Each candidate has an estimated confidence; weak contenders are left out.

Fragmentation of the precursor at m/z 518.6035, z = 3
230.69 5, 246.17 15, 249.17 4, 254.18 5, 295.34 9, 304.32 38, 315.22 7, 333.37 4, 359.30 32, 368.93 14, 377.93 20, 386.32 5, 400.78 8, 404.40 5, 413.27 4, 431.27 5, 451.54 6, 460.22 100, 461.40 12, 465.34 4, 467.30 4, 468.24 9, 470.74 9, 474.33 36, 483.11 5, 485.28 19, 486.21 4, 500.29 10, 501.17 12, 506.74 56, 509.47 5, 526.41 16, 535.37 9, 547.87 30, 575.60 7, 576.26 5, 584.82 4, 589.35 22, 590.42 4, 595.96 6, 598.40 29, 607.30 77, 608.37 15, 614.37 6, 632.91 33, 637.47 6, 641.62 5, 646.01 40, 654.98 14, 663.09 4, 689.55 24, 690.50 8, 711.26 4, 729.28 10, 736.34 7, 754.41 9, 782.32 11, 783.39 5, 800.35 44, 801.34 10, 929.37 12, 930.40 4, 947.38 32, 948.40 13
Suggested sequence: ASINVEDAFFTLAR (almost certain, 99%)
Modifications: none
Monoisotopic mass: 1552.7886 Da
Error: +0.1 ppm
Share of listed intensity explained: 78%
Bond coverage: 9 of 13
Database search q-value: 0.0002
Order not fixed by the main ion series: A1-N4, A13-R14
Matched peaks:
* 230.69 = y_4²⁺
* 246.17 = y_2
* 254.18 = b_3-H2O
* 304.32 = y_5²⁺
* 359.30 = y_3
* 377.93 = y_6²⁺
* 386.32 = b_4
* 400.78 = b_8²⁺
* 413.27 = y_7²⁺
* 460.22 = y_4
* 461.40 = y_4 iso1
* 465.34 = b_9-H2O²⁺
* 467.30 = b_5-H2O
* 468.24 = b_5-NH3
* 470.74 = y_8²⁺
* 474.33 = b_9²⁺
* 485.28 = b_5
* 486.21 = b_5 iso1
* 526.41 = y_9-H2O²⁺
* 535.37 = y_9²⁺
* 547.87 = b_10²⁺
* 584.82 = y_10²⁺
* 589.35 = y_5-H2O or b_11-H2O²⁺
* 598.40 = b_11²⁺
* 607.30 = y_5
* 608.37 = y_5 iso1
* 614.37 = b_6
* 632.91 = y_11-H2O²⁺
* 646.01 = b_12-H2O²⁺
* 654.98 = b_12²⁺
* 711.26 = b_7-H2O
* 729.28 = b_7
* 736.34 = y_6-H2O
* 754.41 = y_6
* 782.32 = b_8-H2O
* 783.39 = b_8-H2O iso1
* 800.35 = b_8
* 801.34 = b_8 iso1
* 929.37 = b_9-H2O
* 947.38 = b_9
* 948.40 = b_9 iso1

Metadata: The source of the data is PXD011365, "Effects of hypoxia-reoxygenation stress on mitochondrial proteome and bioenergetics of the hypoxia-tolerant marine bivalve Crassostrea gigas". This sample is of Magallana gigas origin. Sample details: material: gill mitochondria; extract: phosphoprotein-enriched mitochondrial proteins. Protease for the digest: trypsin. MS2 resolution: low (0.5 m/z tolerance).